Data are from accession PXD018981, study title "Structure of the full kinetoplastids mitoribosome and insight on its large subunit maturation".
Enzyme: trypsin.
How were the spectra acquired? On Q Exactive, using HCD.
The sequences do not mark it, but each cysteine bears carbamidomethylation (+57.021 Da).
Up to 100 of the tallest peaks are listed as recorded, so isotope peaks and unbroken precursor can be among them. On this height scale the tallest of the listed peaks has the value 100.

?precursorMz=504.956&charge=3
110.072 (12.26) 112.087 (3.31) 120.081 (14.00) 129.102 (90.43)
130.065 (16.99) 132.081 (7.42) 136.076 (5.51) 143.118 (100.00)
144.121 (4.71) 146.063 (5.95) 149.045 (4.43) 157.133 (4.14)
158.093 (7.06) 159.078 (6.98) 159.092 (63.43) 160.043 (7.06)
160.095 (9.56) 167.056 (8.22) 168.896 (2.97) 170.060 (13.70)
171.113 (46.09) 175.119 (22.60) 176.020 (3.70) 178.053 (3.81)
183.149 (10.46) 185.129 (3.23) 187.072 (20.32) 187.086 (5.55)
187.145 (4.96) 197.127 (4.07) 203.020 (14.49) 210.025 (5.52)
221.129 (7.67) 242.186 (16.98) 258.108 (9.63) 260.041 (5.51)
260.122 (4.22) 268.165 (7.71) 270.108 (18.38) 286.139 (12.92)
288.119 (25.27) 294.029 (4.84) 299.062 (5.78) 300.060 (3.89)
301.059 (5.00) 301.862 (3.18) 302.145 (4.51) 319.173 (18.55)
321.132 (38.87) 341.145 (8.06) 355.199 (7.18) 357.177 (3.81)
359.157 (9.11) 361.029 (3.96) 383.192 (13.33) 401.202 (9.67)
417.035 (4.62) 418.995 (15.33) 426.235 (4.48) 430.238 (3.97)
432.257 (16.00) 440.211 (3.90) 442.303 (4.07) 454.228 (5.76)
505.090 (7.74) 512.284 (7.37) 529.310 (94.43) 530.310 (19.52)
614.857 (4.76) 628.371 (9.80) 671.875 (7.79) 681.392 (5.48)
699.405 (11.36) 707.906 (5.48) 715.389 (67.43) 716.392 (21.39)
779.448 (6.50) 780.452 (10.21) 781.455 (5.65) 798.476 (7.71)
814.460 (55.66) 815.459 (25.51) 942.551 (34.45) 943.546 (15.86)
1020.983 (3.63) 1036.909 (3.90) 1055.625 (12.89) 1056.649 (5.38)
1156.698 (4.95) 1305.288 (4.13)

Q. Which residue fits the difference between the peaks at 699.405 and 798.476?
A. Spacing 99.071 -> valine (V), residue mass 99.068.

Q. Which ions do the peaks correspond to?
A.
175.119 y1 +R
319.173 y3 +GS
432.257 y4 +L
529.310 y5 +P
715.389 y6 +W
814.460 y7 +V
942.551 y8 +K
671.875 y12(2+)
171.113 b2 +VA
286.139 b3 +D
357.177 b4 +A
699.405 b7 +TLK
798.476 b8 +V
158.093 y1-NH3
302.145 y3-NH3
512.284 y5-NH3
440.211 b5-H2O
681.392 b7-H2O
143.118 a2
159.078 AD-CO internal
187.072 AD internal
242.186 LK internal
258.108 ADA internal
268.165 PLG internal
270.108 DAT-H2O internal
288.119 DAT internal
355.199 PLGS internal
359.157 ADAT internal
401.202 DATL internal
442.303 TLKV internal
112.087 immonium R-NH3
159.092 immonium W
144.121 a2+i
160.095 immonium W+i
530.310 y5+i
716.392 y6+i
815.459 y7+i

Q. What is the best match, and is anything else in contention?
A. VADATLKVWPLGSR, probability 0.99

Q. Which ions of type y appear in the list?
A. y1, y3, y4, y5, y6, y7, y8 and y12.

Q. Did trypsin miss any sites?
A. Total missed: 1 (after K7).

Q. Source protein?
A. Uncharacterized protein (LtaPh_2209500, A0A640KGX4, Leishmania tarentolae), residues 641 to 654.